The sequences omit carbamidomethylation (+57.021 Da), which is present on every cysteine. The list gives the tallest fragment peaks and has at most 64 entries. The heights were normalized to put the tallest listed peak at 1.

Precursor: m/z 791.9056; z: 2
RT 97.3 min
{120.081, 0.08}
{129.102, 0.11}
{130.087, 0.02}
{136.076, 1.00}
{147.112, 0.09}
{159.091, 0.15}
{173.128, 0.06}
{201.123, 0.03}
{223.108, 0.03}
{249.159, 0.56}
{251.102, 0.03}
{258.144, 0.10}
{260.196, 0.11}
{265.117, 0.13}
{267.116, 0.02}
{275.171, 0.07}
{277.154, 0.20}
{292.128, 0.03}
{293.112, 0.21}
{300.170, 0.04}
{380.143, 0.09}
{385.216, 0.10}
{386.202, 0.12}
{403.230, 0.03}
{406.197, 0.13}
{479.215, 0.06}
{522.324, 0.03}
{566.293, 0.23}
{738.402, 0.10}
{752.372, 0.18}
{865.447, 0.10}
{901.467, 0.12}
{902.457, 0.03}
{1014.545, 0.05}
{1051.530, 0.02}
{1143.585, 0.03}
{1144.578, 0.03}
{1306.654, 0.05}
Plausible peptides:
1) YIYELYTDYVLK: secure, 99%
PTMs: none; Molecular formula: C78H111N13O22; Monoisotopic mass: 1581.7967 Da; Error: -0.0 ppm; Matched intensity: 68%; Order not shown by the fragments: Y1-I2, T7-D8, Y9-V10
Ion assignments: {"y(1)": 147.112, "y(2)": 260.196, "y(4)": 522.324, "y(6)": 738.402, "y(7)": 901.467, "y(8)": 1014.545, "y(9)": 1143.585, "y(10)": 1306.654, "b(2)": 277.154, "y(1)-H2O": 129.102, "y(1)-NH3": 130.087, "a(2)": 249.159, "int. YT": 265.117, "int. YE": 293.112, "int. YTD": 380.143, "int. IYE": 406.197, "int. TDYV": 479.215, "Imm-Y": 136.076}

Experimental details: Material from Arabidopsis thaliana was analysed. Experimental condition: strain: Col-0; material: roots; treatment: naphthyl acetic acid; dose: 5 µM; time: 3 days after treatment (17 days growth); medium: 0.3x Murashige and Skoog, 1% sucrose, liquid; extract: anti-GFP co-immunoprecipitation of crosslinked microsomes. Digestion was done with trypsin. The mass spectrometer used for acquisition was Q Exactive.